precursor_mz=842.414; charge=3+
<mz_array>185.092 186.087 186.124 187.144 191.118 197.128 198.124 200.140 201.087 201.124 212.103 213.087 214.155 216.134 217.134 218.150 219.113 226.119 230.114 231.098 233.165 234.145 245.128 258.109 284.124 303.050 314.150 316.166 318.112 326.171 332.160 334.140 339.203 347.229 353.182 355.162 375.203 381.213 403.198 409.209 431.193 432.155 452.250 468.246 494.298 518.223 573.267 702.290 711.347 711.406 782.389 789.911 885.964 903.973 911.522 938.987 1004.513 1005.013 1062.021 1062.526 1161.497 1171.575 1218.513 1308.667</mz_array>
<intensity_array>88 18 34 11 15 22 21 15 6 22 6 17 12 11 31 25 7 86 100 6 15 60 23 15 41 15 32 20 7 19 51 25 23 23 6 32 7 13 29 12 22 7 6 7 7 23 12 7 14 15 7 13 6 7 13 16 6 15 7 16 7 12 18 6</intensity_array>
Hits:
* SPFADMANIGGRPGGTITAGC[Carbamidomethyl]FLSK - very strong
Modifications: carbamidomethylation on C21 | Chemical formula: C109H173N31O34S2 | Bonds covered: 12 of 24 | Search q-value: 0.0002 | Source protein: Probable cytosol aminopeptidase (pepA, A0A191W6A9) | Protein positions: 431-455 | Organism: Vibrio anguillarum
Annotation: internal TAG 230.114 | b2 185.092 | y2 234.145 | b3 332.160 | b3-H2O 314.150 | b4 403.198 | internal FAD 334.140 | b5 518.223 | y3 347.229 | internal PFAD 431.193 | internal PFA 316.166 | y21^2 13C 1062.526 | y19^2 938.987 | y6 711.347 | y16^2 789.911 | y2-H2O 216.134 | internal DMAN 432.155 | y21^2 1062.021 | a4 375.203 | internal ADM 318.112 | y7 782.389 | y4 494.298 | b7-H2O 702.290 | y13 1308.667 | internal PGG 212.103 | y20^2 1004.513

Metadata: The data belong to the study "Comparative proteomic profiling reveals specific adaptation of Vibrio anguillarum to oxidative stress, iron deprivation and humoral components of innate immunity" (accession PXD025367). Species of origin: Vibrio anguillarum. The digest was prepared with trypsin. Which instrument and fragmentation? Q Exactive and HCD.